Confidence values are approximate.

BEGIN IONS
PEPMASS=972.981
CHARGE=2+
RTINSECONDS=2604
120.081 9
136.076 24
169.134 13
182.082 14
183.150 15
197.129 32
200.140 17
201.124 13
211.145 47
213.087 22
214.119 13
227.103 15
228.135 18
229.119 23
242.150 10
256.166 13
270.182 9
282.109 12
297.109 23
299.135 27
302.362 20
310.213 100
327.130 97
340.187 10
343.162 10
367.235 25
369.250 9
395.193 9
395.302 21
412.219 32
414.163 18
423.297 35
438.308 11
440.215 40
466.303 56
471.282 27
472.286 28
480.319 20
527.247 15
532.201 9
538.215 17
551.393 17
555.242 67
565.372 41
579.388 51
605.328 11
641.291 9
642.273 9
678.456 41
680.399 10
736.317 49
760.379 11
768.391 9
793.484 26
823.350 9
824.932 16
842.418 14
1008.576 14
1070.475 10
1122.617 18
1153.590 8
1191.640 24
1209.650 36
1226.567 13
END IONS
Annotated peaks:
| m/z | ion |
|---|---|
| 182.082 | y1+ |
| 297.109 | y2+ |
| 736.317 | y6+ |
| 823.350 | y7+ |
| 211.145 | b2+ |
| 310.213 | b3+ |
| 423.297 | b4+ |
| 480.319 | b5+ |
| 579.388 | b6+ |
| 678.456 | b7+ |
| 793.484 | b8+ |
| 1008.576 | b10+ |
| 1122.617 | b11+ |
| 1209.650 | b12+ |
| 1191.640 | b12-H2O+ |
| 183.150 | a2+ |
| 395.302 | a4+ |
| 551.393 | a6+ |
| 256.166 | internal GVV |
| 270.182 | internal VIG |
| 299.135 | internal NSP |
| 327.130 | internal PDN |
| 343.162 | internal DNI |
| 367.235 | internal PVIG |
| 369.250 | internal VIGV |
| 414.163 | internal NSPD |
| 440.215 | internal PDNI |
| 466.303 | internal PVIGV |
| 555.242 | internal PDNID |
| 565.372 | internal PVIGVV |
| 136.076 | imm. Y |
Proposed sequence: IPVIGVVDTNNSPDNIDY [high, 99%]
Chemical formula: C85H133N21O31; Share of listed intensity explained: 67%; Bond coverage: 12 of 17; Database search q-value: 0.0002; From protein: Small ribosomal subunit protein uS2 (rpsB, Q5ZUS8); Position in protein: 181-198; Organism: Legionella pneumophila; Peptide ends: one end was not made by the enzyme; Residues whose order the peaks leave open: I1-P2, T9-N10, P13-I16

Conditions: The analysed material came from Legionella pneumophila. The study asks how transmembrane-domain effectors of Legionella pneumophila are secreted by the type IVb (Dot/Icm) secretion system. Bacterial crude membranes were separated on a sucrose density gradient into 12 fractions, and fractions were analysed by in-gel digestion and LC-MS/MS to profile effector localisation. Some inner membrane samples were urea-extracted before analysis. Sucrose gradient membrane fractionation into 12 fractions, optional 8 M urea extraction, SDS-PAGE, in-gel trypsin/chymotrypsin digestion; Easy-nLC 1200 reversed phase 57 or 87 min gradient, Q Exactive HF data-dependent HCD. Digestion protease: trypsin. Fragment ions were generated by HCD.